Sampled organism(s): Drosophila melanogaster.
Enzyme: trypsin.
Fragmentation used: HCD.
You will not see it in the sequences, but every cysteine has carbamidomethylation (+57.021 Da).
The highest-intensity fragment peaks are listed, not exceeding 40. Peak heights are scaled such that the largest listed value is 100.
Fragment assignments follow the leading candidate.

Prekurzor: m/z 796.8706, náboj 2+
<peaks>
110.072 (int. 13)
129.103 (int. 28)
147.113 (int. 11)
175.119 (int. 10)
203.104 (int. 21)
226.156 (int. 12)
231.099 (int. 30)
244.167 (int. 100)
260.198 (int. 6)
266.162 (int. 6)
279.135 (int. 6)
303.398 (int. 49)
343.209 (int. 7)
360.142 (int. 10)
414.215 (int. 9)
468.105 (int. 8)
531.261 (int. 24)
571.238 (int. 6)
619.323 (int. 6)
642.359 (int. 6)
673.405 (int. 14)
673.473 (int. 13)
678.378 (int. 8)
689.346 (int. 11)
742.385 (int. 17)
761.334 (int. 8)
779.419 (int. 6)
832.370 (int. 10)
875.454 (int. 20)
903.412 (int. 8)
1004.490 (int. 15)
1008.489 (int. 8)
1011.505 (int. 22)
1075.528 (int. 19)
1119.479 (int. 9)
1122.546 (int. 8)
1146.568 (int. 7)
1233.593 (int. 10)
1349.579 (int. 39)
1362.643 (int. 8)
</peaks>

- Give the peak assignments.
  147.113 [y1] | 244.167 [y2] | 689.346 [y6] | 875.454 [y8] | 1004.490 [y9] | 1075.528 [y10] | 1146.568 [y11] | 1233.593 [y12] | 1362.643 [y13] | 231.099 [b2] | 360.142 [b3] | 1349.579 [b13] | 129.103 [y1-H2O] | 226.156 [y2-H2O] | 571.238 [b6-H2O] | 203.104 [a2]

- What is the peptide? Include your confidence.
  TEESAAESVDSKDPK (confidence 99%)

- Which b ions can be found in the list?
  b2, b3 and b13.

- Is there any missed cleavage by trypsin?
  The chain stayed uncut after K12, which makes 1.